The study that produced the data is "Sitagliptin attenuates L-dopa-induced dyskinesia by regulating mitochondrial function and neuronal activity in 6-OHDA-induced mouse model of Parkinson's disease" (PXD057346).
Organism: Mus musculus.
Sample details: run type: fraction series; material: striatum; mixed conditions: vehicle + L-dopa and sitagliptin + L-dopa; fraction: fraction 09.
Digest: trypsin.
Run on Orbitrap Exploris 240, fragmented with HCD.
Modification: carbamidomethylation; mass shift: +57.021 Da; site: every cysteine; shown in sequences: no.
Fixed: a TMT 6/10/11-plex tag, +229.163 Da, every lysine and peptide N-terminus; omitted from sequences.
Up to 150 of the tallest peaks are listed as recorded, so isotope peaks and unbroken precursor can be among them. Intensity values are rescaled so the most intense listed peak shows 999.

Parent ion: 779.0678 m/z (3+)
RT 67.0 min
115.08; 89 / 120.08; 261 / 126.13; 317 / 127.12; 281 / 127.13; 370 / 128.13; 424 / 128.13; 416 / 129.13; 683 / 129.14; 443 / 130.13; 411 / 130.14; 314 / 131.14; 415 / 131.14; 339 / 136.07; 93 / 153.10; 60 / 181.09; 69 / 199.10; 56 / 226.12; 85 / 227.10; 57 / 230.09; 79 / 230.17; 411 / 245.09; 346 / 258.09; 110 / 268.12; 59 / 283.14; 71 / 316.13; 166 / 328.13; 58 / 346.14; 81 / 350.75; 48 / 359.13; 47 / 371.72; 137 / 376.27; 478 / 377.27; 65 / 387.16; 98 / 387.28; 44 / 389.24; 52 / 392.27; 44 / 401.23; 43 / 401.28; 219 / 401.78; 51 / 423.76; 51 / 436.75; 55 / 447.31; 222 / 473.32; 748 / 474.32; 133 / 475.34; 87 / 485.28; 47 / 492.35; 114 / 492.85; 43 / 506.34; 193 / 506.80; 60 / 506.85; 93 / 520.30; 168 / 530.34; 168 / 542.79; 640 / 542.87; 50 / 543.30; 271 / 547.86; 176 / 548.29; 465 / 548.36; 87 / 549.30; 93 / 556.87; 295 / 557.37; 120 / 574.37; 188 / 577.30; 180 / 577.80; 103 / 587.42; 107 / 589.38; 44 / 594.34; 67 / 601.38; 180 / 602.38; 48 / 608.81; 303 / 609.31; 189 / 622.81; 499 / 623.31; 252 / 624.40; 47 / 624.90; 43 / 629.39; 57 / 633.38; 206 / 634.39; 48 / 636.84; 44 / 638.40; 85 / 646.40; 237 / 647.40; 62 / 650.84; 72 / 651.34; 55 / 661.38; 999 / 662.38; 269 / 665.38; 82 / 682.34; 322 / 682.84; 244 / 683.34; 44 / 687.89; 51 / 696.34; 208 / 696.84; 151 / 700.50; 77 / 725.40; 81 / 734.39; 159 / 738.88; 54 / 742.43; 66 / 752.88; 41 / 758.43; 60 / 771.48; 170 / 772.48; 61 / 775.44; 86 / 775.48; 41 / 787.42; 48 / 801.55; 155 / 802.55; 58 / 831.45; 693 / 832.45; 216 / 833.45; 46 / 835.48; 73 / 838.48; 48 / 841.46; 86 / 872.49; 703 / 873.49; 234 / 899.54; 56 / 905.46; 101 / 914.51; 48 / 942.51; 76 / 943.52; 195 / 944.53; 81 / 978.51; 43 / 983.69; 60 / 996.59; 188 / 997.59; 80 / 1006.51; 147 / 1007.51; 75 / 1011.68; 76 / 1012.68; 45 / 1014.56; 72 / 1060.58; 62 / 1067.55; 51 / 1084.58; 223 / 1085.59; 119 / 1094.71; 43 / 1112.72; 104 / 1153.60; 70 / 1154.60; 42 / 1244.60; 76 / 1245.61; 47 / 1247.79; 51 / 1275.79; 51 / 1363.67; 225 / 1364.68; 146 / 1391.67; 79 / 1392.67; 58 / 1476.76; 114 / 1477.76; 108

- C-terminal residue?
  Lysine [K].

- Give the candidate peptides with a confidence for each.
  * LARGDLNDCFIPCTPK (very high)

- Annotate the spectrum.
  120.08 imm. F, 126.13 tag reporter, 127.12 tag reporter, 127.13 tag reporter, 128.13 tag reporter, 128.13 tag reporter, 129.13 tag reporter, 129.14 tag reporter, 130.13 tag reporter, 130.14 tag reporter, 131.14 tag reporter, 131.14 tag reporter, 230.17 tag ion, 359.13 internal PCT, 371.72 b5++, 376.27 y1+, 377.27 y1+ 13C, 473.32 y2+, 474.32 y2+ 13C, 485.28 b7++, 542.79 b8++, 543.30 b8++ 13C, 574.37 y3+, 622.81 b9++, 623.31 b9++ 13C, 696.34 b10++, 696.84 b10++ 13C, 725.40 b5-NH3+, 734.39 y4+, 742.43 b5+, 752.88 b11++, 831.45 y5+, 832.45 y5+ 13C, 833.45 y5+ 13C2, 838.48 b6-NH3+, 1067.55 b8-NH3+, 1084.58 b8+, 1085.59 b8+ 13C, 1244.60 b9+, 1245.61 b9+ 13C, 1363.67 a10+, 1364.68 a10+ 13C, 1391.67 b10+, 1392.67 b10+ 13C
Probable co-eluting peptide: KLTPITYPQGLAM[Oxidation]AK [z=3] - 447.31 y2+, 594.34 y3+, 665.38 y4+, 700.50 b2+, 801.55 b3+, 835.48 y6+, 1011.68 b5+, 1060.58 y8+, 1112.72 b6+, 1275.79 b7+